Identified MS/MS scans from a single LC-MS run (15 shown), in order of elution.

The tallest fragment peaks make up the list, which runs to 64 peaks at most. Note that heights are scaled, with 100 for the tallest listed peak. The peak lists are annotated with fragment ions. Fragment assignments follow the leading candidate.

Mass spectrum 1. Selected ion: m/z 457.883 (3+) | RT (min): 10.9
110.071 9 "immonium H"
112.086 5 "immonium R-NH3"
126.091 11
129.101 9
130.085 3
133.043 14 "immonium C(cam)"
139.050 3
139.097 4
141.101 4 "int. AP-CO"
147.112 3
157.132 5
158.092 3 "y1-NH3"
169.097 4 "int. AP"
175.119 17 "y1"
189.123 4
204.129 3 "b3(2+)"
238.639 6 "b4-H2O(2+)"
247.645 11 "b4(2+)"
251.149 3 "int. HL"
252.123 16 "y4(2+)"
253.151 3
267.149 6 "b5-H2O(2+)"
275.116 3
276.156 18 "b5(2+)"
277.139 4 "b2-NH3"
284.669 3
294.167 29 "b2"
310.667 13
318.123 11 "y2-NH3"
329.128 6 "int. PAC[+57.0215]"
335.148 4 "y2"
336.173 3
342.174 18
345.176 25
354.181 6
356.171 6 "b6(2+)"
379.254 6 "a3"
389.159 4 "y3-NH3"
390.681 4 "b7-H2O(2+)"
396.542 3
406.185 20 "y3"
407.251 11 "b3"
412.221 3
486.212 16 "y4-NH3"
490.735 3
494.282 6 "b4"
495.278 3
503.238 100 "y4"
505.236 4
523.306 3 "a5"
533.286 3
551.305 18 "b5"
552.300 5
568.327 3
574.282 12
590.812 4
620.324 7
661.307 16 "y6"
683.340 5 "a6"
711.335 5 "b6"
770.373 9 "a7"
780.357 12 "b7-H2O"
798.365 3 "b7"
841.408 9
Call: RHLSGC[+57.0215]SAPAC[+57.0215]R
Certainty: 0.99
Other possibilities: none
Molecular formula: C53H90N22O17S2; Observed mass: 1370.627 Da

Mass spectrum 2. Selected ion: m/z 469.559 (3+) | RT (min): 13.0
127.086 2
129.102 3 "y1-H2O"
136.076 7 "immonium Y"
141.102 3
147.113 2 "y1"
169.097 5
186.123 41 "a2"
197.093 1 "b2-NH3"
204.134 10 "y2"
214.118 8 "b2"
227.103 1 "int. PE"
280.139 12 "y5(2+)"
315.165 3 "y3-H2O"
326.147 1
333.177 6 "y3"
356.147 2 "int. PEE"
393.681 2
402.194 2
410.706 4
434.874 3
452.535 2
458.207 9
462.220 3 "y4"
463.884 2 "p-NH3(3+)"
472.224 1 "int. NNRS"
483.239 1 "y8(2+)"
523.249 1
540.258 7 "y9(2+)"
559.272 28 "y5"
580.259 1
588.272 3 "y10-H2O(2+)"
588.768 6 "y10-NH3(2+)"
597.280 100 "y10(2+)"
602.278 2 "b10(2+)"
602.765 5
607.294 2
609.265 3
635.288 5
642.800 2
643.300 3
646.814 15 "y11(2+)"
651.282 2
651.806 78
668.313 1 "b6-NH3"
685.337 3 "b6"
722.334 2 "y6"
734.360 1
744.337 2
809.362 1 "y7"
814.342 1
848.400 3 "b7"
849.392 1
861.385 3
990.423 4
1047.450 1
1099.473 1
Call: NVNNRSYPEEGK
Certainty: 0.99
Other possibilities: none
Molecular formula: C58H91N19O22; Observed mass: 1405.655 Da

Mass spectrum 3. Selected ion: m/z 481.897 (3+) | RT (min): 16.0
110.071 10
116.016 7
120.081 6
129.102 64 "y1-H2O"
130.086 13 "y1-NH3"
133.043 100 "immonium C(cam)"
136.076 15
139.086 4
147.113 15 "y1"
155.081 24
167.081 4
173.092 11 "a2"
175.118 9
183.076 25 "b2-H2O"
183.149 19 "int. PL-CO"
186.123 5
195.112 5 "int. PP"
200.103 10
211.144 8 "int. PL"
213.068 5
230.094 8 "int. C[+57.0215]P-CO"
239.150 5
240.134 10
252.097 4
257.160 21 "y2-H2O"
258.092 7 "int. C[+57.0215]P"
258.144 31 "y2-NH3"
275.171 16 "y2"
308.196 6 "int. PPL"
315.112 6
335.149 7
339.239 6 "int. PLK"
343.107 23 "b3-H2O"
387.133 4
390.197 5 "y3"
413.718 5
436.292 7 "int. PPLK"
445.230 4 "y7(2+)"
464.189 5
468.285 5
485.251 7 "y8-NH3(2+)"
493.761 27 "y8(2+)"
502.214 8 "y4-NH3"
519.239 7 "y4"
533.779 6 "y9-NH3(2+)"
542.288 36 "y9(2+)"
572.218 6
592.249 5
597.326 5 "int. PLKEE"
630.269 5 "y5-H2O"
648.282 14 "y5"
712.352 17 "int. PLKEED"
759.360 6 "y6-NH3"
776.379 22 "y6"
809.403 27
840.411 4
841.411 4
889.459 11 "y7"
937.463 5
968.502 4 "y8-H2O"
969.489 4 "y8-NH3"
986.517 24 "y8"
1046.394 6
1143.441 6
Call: EAC[+57.0215]PPLKEEDQK
Certainty: 0.99
Other possibilities: none
Molecular formula: C60H98N16O23S; Observed mass: 1442.669 Da

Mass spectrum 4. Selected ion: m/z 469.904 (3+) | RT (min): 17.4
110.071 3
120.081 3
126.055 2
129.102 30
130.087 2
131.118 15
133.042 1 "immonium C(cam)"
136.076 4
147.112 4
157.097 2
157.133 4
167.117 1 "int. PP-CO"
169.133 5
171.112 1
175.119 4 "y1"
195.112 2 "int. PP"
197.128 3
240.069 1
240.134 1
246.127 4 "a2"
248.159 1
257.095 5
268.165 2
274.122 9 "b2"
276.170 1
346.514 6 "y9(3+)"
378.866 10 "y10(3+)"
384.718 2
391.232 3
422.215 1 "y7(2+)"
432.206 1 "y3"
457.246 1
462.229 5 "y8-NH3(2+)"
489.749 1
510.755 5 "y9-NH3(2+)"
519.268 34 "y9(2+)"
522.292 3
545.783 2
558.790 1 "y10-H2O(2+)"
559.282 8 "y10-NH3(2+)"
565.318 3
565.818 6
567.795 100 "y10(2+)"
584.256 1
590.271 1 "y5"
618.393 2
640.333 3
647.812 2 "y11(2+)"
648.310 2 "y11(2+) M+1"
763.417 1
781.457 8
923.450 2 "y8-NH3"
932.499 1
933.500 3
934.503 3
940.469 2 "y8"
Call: LC[+57.0215]PPPPRTGPC[+57.0215]R
Certainty: 0.99
Other possibilities: none
Molecular formula: C59H98N20O16S2; Observed mass: 1406.690 Da

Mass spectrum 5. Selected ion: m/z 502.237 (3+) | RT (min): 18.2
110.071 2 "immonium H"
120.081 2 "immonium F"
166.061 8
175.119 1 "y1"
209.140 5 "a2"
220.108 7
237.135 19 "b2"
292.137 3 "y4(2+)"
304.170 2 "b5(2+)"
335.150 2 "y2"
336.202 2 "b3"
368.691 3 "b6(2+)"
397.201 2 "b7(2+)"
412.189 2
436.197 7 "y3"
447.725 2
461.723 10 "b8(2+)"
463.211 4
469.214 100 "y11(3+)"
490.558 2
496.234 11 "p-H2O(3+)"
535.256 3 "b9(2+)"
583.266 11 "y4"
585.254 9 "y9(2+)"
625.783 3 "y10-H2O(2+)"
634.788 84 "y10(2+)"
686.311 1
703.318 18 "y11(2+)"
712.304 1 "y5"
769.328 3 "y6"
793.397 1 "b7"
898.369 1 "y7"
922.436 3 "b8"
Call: VHVRDEGEFTC[+57.0215]R
Certainty: 0.99
Other possibilities: none
Molecular formula: C62H97N21O21S; Observed mass: 1503.689 Da

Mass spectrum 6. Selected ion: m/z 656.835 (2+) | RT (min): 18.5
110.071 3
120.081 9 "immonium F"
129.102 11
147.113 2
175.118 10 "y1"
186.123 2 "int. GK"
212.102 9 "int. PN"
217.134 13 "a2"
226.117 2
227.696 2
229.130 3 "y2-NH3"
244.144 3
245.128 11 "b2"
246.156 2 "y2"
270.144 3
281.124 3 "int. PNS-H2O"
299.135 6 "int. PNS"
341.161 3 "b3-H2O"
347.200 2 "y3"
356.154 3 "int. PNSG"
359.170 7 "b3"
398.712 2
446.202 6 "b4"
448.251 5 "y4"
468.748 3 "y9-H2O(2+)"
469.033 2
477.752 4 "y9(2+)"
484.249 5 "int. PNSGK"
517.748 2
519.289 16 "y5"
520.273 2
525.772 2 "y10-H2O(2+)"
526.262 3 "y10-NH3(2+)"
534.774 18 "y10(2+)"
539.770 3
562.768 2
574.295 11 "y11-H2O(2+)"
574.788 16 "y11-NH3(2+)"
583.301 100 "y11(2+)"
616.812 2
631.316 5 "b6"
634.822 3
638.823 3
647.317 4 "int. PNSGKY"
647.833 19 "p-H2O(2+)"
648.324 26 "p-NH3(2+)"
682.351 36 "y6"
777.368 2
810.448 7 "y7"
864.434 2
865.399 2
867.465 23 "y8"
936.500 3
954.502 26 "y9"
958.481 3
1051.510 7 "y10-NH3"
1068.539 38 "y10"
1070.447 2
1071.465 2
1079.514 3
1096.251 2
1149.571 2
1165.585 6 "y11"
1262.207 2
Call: FPNSGKYATTAR
Certainty: 0.99
Other possibilities: none
Molecular formula: C58H89N17O18; Observed mass: 1311.655 Da

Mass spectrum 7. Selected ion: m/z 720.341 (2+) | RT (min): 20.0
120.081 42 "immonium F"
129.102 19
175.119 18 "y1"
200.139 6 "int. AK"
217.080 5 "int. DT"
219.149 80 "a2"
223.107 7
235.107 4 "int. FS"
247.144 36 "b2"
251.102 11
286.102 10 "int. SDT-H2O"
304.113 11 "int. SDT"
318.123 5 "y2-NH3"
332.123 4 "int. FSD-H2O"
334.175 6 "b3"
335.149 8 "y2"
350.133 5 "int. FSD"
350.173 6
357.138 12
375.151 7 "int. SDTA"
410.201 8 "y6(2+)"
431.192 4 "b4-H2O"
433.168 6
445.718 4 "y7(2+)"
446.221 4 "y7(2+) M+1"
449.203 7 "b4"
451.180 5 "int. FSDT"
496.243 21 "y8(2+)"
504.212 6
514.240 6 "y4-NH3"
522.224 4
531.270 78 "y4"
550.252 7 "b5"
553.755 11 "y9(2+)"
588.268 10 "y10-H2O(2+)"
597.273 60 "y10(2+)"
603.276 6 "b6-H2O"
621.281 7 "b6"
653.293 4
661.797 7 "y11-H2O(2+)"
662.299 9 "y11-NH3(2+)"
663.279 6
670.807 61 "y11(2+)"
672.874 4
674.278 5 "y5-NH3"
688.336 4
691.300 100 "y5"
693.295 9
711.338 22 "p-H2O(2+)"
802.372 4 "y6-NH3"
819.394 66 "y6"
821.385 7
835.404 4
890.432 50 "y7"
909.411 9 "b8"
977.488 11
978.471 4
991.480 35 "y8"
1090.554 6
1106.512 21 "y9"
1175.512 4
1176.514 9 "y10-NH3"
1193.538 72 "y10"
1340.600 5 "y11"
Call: VFSDTAKC[+57.0215]PVC[+57.0215]R
Certainty: 0.99
Other possibilities: none
Molecular formula: C60H98N18O19S2; Observed mass: 1438.667 Da

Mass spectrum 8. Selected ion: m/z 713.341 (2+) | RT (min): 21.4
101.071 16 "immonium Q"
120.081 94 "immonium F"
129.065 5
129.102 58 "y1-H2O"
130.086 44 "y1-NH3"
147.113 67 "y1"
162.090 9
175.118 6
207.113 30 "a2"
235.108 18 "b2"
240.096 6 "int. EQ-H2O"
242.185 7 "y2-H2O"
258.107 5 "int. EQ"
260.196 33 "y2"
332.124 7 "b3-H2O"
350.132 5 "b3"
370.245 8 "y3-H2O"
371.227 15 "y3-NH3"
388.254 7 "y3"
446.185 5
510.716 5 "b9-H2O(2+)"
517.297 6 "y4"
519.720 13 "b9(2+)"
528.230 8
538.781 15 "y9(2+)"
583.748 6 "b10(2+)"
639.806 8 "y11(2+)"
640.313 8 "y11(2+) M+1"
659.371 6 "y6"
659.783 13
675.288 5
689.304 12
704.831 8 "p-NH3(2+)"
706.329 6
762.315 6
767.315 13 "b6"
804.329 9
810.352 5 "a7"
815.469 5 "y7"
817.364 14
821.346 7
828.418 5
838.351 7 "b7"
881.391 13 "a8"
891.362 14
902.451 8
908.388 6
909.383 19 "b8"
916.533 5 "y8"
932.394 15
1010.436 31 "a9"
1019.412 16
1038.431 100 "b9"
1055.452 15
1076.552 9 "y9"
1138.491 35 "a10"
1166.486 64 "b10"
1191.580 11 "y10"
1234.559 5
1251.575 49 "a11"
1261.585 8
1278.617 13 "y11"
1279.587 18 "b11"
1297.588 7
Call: FSDC[+57.0215]TRAAEQLK
Certainty: 0.99
Other possibilities: none
Molecular formula: C59H96N18O21S; Observed mass: 1424.667 Da

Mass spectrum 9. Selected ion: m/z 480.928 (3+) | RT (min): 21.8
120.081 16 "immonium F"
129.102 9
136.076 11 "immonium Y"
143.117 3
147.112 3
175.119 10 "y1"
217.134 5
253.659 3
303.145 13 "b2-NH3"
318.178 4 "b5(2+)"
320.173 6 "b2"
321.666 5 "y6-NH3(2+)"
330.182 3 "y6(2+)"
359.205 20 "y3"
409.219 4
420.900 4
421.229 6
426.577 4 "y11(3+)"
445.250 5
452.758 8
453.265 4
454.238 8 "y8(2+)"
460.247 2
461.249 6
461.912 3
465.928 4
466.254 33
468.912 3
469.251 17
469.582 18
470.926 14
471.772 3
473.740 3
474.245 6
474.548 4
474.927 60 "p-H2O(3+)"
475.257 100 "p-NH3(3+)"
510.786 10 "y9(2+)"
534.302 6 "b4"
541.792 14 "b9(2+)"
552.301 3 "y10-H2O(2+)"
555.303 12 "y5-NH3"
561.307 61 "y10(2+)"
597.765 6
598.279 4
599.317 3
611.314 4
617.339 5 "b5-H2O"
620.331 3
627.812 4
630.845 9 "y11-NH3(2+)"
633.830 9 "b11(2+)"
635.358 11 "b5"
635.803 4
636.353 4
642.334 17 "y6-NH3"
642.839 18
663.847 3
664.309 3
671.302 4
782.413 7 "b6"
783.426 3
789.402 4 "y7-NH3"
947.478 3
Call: YRTITFSGRPSR
Certainty: 0.99
Other possibilities: none
Molecular formula: C63H101N21O18; Observed mass: 1439.762 Da

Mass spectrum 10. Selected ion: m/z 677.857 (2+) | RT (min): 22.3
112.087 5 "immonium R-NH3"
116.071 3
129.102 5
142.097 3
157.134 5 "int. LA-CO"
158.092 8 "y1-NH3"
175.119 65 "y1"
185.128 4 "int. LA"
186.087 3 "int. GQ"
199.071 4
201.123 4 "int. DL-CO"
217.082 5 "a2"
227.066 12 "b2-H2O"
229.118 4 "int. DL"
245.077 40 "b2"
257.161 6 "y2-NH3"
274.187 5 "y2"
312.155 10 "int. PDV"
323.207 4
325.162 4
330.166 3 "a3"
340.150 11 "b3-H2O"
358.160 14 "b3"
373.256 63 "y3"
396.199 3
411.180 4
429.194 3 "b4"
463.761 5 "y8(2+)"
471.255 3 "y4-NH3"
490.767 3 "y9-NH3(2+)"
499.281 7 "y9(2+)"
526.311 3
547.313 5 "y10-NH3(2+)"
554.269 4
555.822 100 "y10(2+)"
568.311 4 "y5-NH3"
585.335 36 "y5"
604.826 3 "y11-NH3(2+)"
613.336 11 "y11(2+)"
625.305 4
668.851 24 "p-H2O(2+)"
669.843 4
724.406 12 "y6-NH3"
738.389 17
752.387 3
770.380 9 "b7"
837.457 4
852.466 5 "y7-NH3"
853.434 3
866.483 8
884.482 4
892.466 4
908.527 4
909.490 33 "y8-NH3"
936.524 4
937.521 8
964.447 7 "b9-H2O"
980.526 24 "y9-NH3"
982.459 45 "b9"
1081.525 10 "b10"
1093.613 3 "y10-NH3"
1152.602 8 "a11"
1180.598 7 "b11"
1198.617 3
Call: EDLAGQRPDVVR
Certainty: 0.99
Other possibilities: none
Molecular formula: C56H95N19O20; Observed mass: 1353.699 Da

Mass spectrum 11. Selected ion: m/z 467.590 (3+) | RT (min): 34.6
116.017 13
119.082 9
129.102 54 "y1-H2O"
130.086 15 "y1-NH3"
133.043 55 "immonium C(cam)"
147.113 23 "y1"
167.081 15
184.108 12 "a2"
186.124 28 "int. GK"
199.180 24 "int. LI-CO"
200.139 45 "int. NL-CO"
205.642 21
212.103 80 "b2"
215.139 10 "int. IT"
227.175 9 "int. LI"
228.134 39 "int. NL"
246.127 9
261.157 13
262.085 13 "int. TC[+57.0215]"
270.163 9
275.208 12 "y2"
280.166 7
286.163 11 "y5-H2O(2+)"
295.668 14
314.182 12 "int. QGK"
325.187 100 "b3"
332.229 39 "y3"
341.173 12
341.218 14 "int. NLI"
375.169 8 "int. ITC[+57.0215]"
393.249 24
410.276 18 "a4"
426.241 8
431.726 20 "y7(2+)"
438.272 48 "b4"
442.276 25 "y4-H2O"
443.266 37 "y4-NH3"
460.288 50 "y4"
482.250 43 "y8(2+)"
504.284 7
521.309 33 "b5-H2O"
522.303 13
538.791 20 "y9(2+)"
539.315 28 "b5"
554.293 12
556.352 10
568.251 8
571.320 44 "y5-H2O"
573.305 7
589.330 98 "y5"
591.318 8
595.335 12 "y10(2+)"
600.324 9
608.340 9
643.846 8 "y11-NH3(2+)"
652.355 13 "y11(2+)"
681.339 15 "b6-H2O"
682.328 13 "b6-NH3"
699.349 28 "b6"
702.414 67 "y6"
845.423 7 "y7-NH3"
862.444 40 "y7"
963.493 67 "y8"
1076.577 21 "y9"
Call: PNLITC[+57.0215]LEQGKK
Certainty: 0.99
Other possibilities: none
Molecular formula: C60H105N17O19S; Observed mass: 1399.748 Da

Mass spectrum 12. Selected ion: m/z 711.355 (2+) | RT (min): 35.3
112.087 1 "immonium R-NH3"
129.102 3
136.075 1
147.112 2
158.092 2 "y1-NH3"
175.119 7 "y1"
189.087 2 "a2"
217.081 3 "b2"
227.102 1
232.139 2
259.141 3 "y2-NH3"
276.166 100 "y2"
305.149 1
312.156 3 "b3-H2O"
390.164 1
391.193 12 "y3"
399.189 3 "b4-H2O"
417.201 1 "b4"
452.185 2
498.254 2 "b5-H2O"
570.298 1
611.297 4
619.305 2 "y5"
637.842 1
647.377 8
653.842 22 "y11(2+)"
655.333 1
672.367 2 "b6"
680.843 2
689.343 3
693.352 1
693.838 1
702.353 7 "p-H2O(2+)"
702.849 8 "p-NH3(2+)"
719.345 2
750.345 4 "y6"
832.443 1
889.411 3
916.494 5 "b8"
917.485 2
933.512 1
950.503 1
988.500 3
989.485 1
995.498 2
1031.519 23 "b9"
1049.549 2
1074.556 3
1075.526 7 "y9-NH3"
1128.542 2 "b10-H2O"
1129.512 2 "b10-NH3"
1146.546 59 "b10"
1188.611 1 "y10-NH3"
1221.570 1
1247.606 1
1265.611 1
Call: DTLSVRMLDDTR
Certainty: 0.99
Other possibilities: none
Molecular formula: C57H100N18O22S; Observed mass: 1420.695 Da

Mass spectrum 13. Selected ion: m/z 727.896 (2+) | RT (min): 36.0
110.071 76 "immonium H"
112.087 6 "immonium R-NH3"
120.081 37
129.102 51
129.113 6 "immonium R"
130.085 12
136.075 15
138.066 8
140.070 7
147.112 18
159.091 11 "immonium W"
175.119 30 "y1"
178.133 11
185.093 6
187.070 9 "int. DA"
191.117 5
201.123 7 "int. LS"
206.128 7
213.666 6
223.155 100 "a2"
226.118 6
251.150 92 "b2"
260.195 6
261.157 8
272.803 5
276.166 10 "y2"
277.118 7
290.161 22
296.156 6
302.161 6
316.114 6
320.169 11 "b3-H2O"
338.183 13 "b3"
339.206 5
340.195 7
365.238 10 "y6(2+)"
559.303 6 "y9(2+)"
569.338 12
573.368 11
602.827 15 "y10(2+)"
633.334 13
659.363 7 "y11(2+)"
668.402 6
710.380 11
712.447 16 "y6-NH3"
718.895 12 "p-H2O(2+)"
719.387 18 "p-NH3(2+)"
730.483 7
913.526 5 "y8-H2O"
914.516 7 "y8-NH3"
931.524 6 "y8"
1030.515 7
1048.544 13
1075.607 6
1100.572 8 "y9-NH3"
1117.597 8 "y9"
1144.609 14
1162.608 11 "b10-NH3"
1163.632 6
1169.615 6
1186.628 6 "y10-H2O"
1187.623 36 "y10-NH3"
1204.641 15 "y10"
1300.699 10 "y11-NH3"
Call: HLSWSDAILRTR
Certainty: 0.99
Other possibilities: none
Molecular formula: C64H103N21O18; Observed mass: 1453.777 Da

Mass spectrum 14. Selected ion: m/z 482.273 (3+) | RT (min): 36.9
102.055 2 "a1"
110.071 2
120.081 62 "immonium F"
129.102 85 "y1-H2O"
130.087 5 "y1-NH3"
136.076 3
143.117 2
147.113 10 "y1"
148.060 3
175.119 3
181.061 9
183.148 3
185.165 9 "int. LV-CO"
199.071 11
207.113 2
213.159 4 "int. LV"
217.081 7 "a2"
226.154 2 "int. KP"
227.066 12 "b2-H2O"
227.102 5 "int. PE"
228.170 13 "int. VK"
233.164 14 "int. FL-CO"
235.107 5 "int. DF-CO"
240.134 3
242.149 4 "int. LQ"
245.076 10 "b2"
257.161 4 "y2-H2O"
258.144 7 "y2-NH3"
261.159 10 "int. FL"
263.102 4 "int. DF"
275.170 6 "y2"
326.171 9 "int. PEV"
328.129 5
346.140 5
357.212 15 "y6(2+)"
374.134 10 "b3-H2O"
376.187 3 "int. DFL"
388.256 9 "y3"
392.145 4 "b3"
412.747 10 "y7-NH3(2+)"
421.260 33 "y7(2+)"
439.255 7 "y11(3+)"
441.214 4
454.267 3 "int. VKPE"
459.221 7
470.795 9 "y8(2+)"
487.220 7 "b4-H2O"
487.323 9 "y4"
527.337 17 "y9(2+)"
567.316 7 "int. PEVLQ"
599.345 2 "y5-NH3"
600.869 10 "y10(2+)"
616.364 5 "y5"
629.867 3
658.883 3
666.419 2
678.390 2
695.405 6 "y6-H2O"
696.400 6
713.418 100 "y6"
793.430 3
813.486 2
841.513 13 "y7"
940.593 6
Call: EDFLVKPEVLQK
Certainty: 0.99
Other possibilities: none
Molecular formula: C67H109N15O20; Observed mass: 1443.797 Da

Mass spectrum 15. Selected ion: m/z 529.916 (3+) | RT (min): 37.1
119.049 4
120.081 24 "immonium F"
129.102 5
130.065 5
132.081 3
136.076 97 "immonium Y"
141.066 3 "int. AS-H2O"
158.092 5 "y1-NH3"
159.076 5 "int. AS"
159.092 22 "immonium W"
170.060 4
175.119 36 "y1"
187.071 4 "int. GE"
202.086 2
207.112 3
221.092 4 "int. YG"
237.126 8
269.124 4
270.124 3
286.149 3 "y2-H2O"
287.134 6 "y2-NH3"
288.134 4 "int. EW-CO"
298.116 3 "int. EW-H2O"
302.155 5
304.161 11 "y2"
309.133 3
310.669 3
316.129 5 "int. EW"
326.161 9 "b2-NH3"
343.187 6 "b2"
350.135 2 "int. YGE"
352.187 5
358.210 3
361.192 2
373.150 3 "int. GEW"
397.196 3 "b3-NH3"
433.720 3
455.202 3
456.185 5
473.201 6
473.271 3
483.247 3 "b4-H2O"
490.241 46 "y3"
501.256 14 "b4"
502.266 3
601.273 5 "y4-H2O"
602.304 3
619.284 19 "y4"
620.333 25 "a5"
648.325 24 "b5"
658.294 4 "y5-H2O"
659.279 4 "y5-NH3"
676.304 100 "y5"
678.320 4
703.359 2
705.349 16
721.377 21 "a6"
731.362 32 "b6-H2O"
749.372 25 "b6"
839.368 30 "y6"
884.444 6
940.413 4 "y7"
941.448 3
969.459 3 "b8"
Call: WRASFTYGEWER
Certainty: 0.99
Other possibilities: none
Molecular formula: C74H98N20O20; Observed mass: 1586.726 Da

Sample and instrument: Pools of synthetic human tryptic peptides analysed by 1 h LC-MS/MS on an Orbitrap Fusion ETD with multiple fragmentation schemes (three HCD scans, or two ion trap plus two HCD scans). The sample: run type: standard. The data were collected using HCD fragmentation. The sample consists of synthetic peptides.